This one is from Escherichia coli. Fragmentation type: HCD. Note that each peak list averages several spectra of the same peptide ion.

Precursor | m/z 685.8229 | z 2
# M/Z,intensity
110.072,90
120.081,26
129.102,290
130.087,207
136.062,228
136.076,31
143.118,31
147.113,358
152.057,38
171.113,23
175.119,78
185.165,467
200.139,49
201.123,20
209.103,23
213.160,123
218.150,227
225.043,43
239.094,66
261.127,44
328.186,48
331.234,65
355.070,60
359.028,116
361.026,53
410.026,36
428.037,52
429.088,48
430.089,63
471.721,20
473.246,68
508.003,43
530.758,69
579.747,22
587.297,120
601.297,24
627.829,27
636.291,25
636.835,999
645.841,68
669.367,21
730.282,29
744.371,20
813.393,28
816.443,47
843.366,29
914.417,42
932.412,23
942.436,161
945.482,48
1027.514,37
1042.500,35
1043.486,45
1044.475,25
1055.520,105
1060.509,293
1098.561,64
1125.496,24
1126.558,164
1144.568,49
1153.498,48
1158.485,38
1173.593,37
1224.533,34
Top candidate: VIDEMRS[+79.9663]ELAK (0.99)
Mods: phosphorylation on S7
Calculated monoisotopic mass: 1369.6313 Da
Species: Escherichia coli
Identified fragments:
636.835  prec-H3PO4(2+)
185.165  a2
147.113  y1
1060.509  y9-H3PO4
129.102  y1-H2O
218.150  y2
130.087  y1-NH3
1126.558  b10-H3PO4
942.436  b8-H3PO4
213.160  b2
587.297  y10-H3PO4(2+)
1055.520  b9-H3PO4
530.758  y9-H3PO4(2+)
473.246  y8-H3PO4(2+)
331.234  y3
200.139  y2-H2O
1153.498  b9
945.482  y8-H3PO4
328.186  b3
816.443  y7-H3PO4
914.417  y7
1158.485  y9
1173.593  y10-H3PO4
1224.533  b10
813.393  b7-H3PO4
636.291  y10(2+)
1125.496  a9
579.747  y9(2+)
471.721  b8-H3PO4(2+)
744.371  b6
201.123  y2-NH3